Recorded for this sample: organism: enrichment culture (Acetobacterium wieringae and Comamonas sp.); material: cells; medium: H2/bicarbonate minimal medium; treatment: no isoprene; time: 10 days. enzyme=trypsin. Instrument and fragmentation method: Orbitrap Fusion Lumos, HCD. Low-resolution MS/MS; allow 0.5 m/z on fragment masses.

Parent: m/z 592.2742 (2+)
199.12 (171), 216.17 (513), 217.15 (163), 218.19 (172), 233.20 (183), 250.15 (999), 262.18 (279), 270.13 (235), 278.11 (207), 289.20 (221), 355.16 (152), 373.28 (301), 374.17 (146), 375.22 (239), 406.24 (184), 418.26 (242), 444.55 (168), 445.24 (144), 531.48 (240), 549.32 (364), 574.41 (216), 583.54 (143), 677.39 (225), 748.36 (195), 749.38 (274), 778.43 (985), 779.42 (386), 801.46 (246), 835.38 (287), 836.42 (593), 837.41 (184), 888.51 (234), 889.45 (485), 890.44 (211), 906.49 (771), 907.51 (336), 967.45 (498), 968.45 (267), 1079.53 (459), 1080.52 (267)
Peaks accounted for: 218.19: y2+ | 289.20: y3+ | 418.26: y4+ | 549.32: y5+ | 677.39: y6+ | 778.43: y7+ | 906.49: y8+ | 278.11: b2+ | 406.24: b3+ | 888.51: y8-H2O+ | 889.45: y8-NH3+ | 748.36: b6-H2O+ | 749.38: b6-NH3+ | 250.15: a2+ | 583.54: precursor-H2O++ | 779.42: y7+ 13C | 890.44: y8-NH3+ 13C | 907.51: y8+ 13C
Assignment: NYQTQMEAAK
ID confidence: 99%
Modified residues: none
Elemental formula: C49H78N14O18S
Calculated monoisotopic mass: 1182.5339 Da
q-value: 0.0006
Precursor neutral mass: 1182.534 Da